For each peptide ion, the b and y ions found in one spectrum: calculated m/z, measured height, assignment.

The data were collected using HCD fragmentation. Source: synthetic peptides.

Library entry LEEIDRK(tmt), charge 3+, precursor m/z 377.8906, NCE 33
509.790 / 100 <y6++>
445.269 / 72 <y5++>
266.692 / 26 <y2++>
380.748 / 22 <y4++>
376.276 / 17 <y1>
243.134 / 6 <b2>
324.206 / 5 <y3++>

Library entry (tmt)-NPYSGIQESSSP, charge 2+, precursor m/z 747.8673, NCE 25
861.467 / 100 <b6>
203.103 / 46 <y2>
116.071 / 43 <y1>
989.525 / 39 <b7>
1292.632 / 37 <b10>
1379.664 / 32 <b11>
1205.600 / 25 <b9>
604.329 / 24 <b3>
691.361 / 21 <b4>
1118.568 / 21 <b8>

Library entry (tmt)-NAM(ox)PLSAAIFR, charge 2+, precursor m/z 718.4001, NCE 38
175.119 / 100 <y1>
344.213 / 89 <b1>
415.250 / 76 <b2>
874.515 / 59 <y8>
562.286 / 26 <b3>
389.235 / 20 <y7++>
322.187 / 15 <y2>
664.378 / 14 <y6>
577.346 / 13 <y5>
777.462 / 10 <y7>
1001.529 / 7 <b8>
506.309 / 6 <y4>
930.492 / 6 <b7>
435.271 / 5 <y3>
772.422 / 3 <b5>

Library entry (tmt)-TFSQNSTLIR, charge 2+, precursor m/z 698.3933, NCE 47
175.119 / 100 <y1>
331.218 / 42 <b1>
478.286 / 42 <b2>
693.377 / 33 <b4>
565.318 / 31 <b3>
807.420 / 23 <b5>
894.452 / 13 <b6>
288.203 / 11 <y2>
401.287 / 9 <y3>
502.335 / 9 <y4>
918.500 / 9 <y8>
589.367 / 6 <y5>
995.500 / 6 <b7>
1065.569 / 6 <y9>
703.410 / 5 <y6>

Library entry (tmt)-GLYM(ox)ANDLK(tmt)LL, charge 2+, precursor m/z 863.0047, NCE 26
715.528 / 100 <y4>
740.915 / 100 <b9++>
797.457 / 100 <b10++>
400.276 / 50 <b2>
1010.481 / 50 <b7>
563.339 / 25 <b3>

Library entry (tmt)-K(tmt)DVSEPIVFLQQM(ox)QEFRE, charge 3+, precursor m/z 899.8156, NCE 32
614.371 / 100 <b7++>
663.905 / 87 <b8++>
557.829 / 76 <b6++>
509.303 / 67 <b5++>
737.440 / 38 <b9++>
351.731 / 36 <b2++>
1017.598 / 16 <b5>
444.781 / 14 <b4++>
451.230 / 13 <y3>
793.982 / 11 <b10++>
401.265 / 10 <b3++>
1111.484 / 9 <y8>
708.331 / 7 <y5>
304.162 / 6 <y2>
580.273 / 6 <y4>
983.425 / 6 <y7>
1227.735 / 6 <b7>
1371.636 / 6 <y10>
702.455 / 5 <b2>
855.367 / 5 <y6>
1224.568 / 5 <y9>
858.011 / 4 <b11++>
1326.803 / 4 <b8>
587.428 / 3 <b1>
801.523 / 3 <b3>
888.555 / 3 <b4>
294.218 / 2 <b1++>
922.040 / 2 <b12++>
1470.705 / 2 <y11>
1473.872 / 2 <b9>
556.245 / 1 <y8++>

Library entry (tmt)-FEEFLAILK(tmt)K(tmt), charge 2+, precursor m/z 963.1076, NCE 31
1030.739 / 100 <y5>
846.618 / 98 <y3>
895.476 / 96 <b5>
966.513 / 94 <b6>
1079.597 / 86 <b7>
376.276 / 71 <y1>
733.534 / 69 <y2>
775.473 / 67 <b9++>
959.702 / 67 <y4>
782.392 / 65 <b4>
635.324 / 64 <b3>
506.281 / 58 <b2>
1290.891 / 52 <y7>
1143.823 / 50 <y6>
1549.939 / 46 <b9>
1192.682 / 42 <b8>
377.239 / 41 <b1>
1548.977 / 40 <y9>
1419.934 / 38 <y8>
710.471 / 22 <y8++>
645.949 / 20 <y7++>
774.992 / 17 <y9++>
515.873 / 16 <y5++>
572.415 / 7 <y6++>

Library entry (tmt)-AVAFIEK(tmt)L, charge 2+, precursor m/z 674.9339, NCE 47
301.207 / 100 <b1>
471.313 / 79 <b3>
400.276 / 68 <b2>
618.381 / 59 <b4>
489.360 / 22 <y2>
731.465 / 16 <b5>
860.508 / 5 <b6>
878.555 / 5 <y5>
949.592 / 4 <y6>
1048.660 / 1 <y7>

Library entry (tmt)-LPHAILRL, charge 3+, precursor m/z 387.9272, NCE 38
343.254 / 100 <b1>
585.408 / 22 <y5>
401.287 / 20 <y3>
440.307 / 20 <b2>
289.187 / 15 <b3++>
514.371 / 11 <y4>
288.203 / 9 <y2>
324.705 / 4 <b4++>
722.467 / 3 <y6>
361.737 / 2 <y6++>
577.366 / 2 <b3>

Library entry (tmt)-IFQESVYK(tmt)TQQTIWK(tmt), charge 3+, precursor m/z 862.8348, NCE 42
343.254 / 100 <b1>
376.276 / 91 <y1>
562.355 / 67 <y2>
490.323 / 36 <b2>
834.456 / 31 <b5>
747.424 / 28 <b4>
618.381 / 22 <b3>
933.524 / 18 <b6>
675.439 / 17 <y3>
776.487 / 14 <y4>
906.009 / 10 <b11++>
727.426 / 9 <b8++>
1096.588 / 9 <b7>
1133.652 / 9 <y7>
904.545 / 8 <y5>
841.980 / 6 <b10++>
956.533 / 6 <b12++>
827.490 / 5 <y9++>
1032.604 / 5 <y6>
745.958 / 4 <y8++>
777.950 / 3 <b9++>
920.540 / 3 <y11++>
1122.625 / 2 <y14++>
1682.952 / 2 <b10>

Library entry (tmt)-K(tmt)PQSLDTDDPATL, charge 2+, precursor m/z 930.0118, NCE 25
729.896 / 100 <b9++>
813.941 / 31 <b11++>
672.382 / 19 <b8++>
864.464 / 18 <b12++>
564.345 / 14 <b6++>
401.239 / 13 <y4>
587.428 / 10 <b1>
778.422 / 9 <b10++>
1458.784 / 9 <b9>
233.150 / 3 <y2>
1272.595 / 3 <y12>
516.266 / 2 <y5>
614.869 / 2 <b7++>
1127.682 / 2 <b6>
1343.757 / 2 <b8>
812.539 / 1 <b3>
1012.656 / 1 <b5>

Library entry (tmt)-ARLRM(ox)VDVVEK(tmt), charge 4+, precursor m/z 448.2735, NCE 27
363.213 / 100 <b7+++>
505.318 / 49 <y2>
429.259 / 28 <b9+++>
376.276 / 22 <y1>
396.236 / 18 <b8+++>
703.455 / 18 <y4>
544.316 / 12 <b7++>
472.273 / 11 <b10+++>
593.850 / 11 <b8++>
604.387 / 9 <y3>
302.697 / 3 <y3++>
643.384 / 3 <b9++>
291.848 / 1 <b5+++>

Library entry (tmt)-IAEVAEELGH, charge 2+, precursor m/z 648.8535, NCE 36
156.077 / 100 <y1>
213.098 / 74 <y2>
971.525 / 37 <b7>
543.334 / 29 <b3>
642.402 / 29 <b4>
842.482 / 28 <b6>
713.440 / 24 <b5>
326.182 / 15 <y3>
343.254 / 14 <b1>
1141.630 / 11 <b9>
1084.609 / 9 <b8>
414.291 / 8 <b2>
455.225 / 4 <y4>
584.267 / 2 <y5>
655.305 / 2 <y6>
954.453 / 1 <y9>

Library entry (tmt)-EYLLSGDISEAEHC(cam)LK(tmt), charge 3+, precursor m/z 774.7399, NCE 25
649.390 / 100 <y3>
393.728 / 80 <y4++>
376.276 / 60 <y1>
489.360 / 55 <y2>
748.444 / 45 <b4>
635.360 / 35 <b3>
658.348 / 30 <y9++>
493.768 / 25 <y6++>
359.213 / 20 <b1>
601.805 / 20 <y8++>
522.276 / 15 <b2>
458.250 / 10 <y5++>
558.289 / 10 <y7++>
744.372 / 5 <y11++>